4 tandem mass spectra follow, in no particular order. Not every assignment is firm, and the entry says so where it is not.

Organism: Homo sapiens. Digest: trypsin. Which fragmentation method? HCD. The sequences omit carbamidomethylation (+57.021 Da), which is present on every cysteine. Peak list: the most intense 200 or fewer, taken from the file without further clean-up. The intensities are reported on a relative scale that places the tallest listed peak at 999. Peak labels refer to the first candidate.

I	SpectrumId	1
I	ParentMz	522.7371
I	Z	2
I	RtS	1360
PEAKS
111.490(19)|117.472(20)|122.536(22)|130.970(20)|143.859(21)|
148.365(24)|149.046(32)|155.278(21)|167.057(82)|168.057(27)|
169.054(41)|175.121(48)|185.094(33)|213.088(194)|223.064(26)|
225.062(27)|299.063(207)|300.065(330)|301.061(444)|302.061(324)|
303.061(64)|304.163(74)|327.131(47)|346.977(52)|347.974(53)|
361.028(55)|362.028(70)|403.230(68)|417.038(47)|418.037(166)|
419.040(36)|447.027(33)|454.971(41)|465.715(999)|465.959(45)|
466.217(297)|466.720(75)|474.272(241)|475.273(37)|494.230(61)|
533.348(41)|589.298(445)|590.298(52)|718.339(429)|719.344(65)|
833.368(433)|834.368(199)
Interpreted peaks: y1 = 175.121, PD-28 internal = 185.094, PD internal = 213.088, y2 = 304.163, b4 = 327.131, y3 = 403.230, y8(2+) = 465.715, y8(2+) 13C = 466.217, y8(2+) 13C2 = 466.720, y4 = 474.272, y4 13C = 475.273, y9(2+) = 494.230, y5 = 589.298, y5 13C = 590.298, y6 = 718.339, y6 13C = 719.344, y7 = 833.368, y7 13C = 834.368
Peptide: GGPDEDAVER
How sure: confident, 99%
Modified residues: none | Backbone bonds with an ion: 9 of 9

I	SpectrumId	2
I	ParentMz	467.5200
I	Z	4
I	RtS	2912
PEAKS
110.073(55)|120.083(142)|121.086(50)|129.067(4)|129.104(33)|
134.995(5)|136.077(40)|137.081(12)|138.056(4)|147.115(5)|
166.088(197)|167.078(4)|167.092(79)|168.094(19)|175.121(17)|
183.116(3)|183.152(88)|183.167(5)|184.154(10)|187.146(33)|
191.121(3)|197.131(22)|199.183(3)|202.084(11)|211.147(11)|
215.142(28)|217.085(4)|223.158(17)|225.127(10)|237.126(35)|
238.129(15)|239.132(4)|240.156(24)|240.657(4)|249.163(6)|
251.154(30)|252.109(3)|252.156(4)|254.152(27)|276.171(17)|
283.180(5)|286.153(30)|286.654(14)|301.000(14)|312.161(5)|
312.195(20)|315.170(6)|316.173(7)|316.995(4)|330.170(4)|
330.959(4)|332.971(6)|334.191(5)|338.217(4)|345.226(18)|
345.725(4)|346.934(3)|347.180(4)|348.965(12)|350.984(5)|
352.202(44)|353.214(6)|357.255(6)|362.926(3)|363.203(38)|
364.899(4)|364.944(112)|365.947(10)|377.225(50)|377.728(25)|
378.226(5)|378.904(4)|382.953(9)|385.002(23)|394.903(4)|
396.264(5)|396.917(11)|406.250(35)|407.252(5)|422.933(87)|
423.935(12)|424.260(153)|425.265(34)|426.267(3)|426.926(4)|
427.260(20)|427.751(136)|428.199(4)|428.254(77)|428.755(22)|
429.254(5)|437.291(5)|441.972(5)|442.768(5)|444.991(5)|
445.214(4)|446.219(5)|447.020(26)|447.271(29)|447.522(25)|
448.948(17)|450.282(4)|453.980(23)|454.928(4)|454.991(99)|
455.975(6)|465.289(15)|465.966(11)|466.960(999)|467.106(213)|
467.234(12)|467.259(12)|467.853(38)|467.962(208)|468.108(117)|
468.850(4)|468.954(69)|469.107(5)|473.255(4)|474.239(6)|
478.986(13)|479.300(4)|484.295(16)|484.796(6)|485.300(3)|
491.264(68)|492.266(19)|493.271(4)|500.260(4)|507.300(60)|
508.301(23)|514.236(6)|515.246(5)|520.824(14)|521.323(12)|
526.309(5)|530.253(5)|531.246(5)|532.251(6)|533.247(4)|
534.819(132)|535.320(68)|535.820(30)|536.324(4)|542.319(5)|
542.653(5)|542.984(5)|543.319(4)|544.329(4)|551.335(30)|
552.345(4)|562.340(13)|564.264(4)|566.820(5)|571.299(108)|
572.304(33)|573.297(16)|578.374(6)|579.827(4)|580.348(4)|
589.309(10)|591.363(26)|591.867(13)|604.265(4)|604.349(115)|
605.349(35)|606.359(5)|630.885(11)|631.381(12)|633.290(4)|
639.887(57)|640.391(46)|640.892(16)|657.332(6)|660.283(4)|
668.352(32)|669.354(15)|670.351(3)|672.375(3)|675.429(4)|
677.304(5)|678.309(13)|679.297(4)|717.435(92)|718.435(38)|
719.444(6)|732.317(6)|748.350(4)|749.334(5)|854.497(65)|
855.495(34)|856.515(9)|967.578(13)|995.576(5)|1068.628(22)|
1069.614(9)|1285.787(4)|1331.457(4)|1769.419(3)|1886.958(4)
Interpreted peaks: immonium H = 110.073, y1 = 175.121, PI-28 internal = 183.152, PI-28 internal 13C = 184.154, PI internal = 211.147, a2 = 215.142, LH-28 internal = 223.158, b2-18 = 225.127, LH internal = 251.154, LH internal 13C = 252.156, y2 = 276.171, b5-18(2+) = 286.153, b5-18(2+) 13C = 286.654, PIT internal = 312.195, TLH-18 internal = 334.191, KAM[+15.9949] internal = 347.180, TLH internal = 352.202, y3 = 363.203, b4-18 = 424.260, b4-18 13C = 425.265, b4-18 13C2 = 426.267, y11(3+) = 426.926, y7(2+) = 427.751, y7(2+) 13C = 428.254, y7(2+) 13C2 = 428.755, y7(2+) 13C3 = 429.254, ITLH internal = 465.289, y4-18 = 473.255, y4-17 = 474.239, y8(2+) = 484.295, y8(2+) 13C = 484.796, y8(2+) 13C2 = 485.300, y4 = 491.264, y4 13C = 492.266, y4 13C2 = 493.271, b9(2+) = 507.300, y9-17(2+) = 526.309, y9(2+) = 534.819, y9(2+) 13C = 535.320, y9(2+) 13C2 = 535.820, y9(2+) 13C3 = 536.324, y14(3+) = 542.319, y14(3+) 13C = 542.653, y14(3+) 13C2 = 542.984, y14(3+) 13C3 = 543.319, PITLH internal = 562.340, b10-18(2+) = 566.820, b5-18 = 571.299, b5-18 13C = 572.304, b5 = 589.309, y10(2+) = 591.363, y10(2+) 13C = 591.867, y5 = 604.349, y5 13C = 605.349, y11-18(2+) = 630.885, y11-17(2+) = 631.381, y11(2+) = 639.887, y11(2+) 13C = 640.391, y11(2+) 13C2 = 640.892, b6-18 = 668.352, b6-18 13C = 669.354, PITLHL internal = 675.429, y6 = 717.435, y6 13C = 718.435, y6 13C2 = 719.444, y7 = 854.497, y7 13C = 855.495, y8 = 967.578, b9-18 = 995.576, y9 = 1068.628
Peptide: ELKAM[+15.9949]PITLHLLQSTR
How sure: confident, 99%
Modified residues: oxidation on M5 | Backbone bonds with an ion: 12 of 15

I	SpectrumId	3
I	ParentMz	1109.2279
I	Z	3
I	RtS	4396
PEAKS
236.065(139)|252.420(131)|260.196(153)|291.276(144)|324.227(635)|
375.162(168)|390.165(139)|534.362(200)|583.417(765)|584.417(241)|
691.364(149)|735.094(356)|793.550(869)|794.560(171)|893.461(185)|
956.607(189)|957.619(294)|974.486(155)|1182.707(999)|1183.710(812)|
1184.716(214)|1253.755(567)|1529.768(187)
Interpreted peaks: y2 = 260.196, LPL internal = 324.227, PEY internal = 390.165, PLPLI internal = 534.362, y5 = 583.417, y5 13C = 584.417, y7 = 793.550, y7 13C = 794.560, y8 = 956.607, y10 = 1182.707, y10 13C = 1183.710, y10 13C2 = 1184.716, y11 = 1253.755
Peptide: EKYEQFALYGYATTADGYAPEYPLPLIIK at M+1
How sure: possible, 60%

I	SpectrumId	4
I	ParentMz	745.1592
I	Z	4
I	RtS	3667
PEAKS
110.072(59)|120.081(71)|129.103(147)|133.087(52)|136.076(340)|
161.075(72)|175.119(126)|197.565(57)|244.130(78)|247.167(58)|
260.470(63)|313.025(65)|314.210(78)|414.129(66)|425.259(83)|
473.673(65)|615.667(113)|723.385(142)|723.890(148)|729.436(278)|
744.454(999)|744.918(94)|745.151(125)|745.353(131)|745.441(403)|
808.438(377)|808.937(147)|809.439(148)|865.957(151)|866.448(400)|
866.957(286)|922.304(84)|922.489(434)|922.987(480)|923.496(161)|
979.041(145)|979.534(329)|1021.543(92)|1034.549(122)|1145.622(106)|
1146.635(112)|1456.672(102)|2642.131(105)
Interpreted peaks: immonium H = 110.072, immonium Y = 136.076, a2 = 161.075, y1 = 175.119, SLL internal = 314.210, y3 = 425.259, y11(2+) = 723.385, y11(2+) 13C = 723.890, b7 = 729.436, y13(2+) = 808.438, y13(2+) 13C = 808.937, y13(2+) 13C2 = 809.439, y14(2+) = 865.957, y15(2+) = 922.489, y15(2+) 13C = 922.987, y15(2+) 13C2 = 923.496, y16(2+) = 979.041, y16(2+) 13C = 979.534, y17-17(2+) = 1034.549, y9 = 1145.622, y9 13C = 1146.635
Peptide: GMVKSLLYQILDGIHYLHANWVLHR at M+1
How sure: probable, 85%
Modified residues: none | Backbone bonds with an ion: 9 of 24